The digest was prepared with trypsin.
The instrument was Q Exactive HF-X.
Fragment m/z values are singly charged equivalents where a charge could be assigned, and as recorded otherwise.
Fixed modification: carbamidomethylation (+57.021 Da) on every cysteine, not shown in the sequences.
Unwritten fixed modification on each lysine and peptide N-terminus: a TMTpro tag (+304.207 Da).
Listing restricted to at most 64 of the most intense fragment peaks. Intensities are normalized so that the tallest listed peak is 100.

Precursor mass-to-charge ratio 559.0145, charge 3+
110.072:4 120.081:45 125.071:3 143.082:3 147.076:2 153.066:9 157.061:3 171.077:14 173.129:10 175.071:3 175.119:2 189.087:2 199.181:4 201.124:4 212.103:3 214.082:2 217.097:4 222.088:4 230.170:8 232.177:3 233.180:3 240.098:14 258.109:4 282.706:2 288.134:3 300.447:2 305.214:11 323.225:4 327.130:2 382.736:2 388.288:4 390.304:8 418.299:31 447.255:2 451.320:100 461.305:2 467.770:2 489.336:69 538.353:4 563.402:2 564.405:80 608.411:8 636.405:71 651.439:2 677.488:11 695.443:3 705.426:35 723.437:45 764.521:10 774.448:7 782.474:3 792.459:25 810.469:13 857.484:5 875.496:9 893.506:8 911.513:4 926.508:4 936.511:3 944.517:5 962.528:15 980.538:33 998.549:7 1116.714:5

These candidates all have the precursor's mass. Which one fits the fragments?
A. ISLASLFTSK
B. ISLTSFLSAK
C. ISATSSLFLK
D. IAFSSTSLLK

D: IAFSSTSLLK. Matches among the b and y ions: 3 for A, 2 for B, 4 for C and 12 for D.

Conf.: 0.99
Identified fragments:
ion	m/z
immonium F	120.081
int(SS-CO)	147.076
int(SS-H2O)	157.061
int(ST-H2O)	171.077
int(SL-CO)	173.129
int(SS)	175.071
int(ST)	189.087
int(SL)	201.124
y2 2+	282.706
intact tag	305.214
a1	390.304
b1	418.299
y1	451.320
b2	489.336
y2	564.405
a3	608.411
b3	636.405
y3	677.488
a4	695.443
b4-H2O	705.426
b4	723.437
y4	764.521
a5	782.474
b5-H2O	792.459
b5	810.469
b6-H2O	893.506
b6	911.513
b7-H2O	980.538
b7	998.549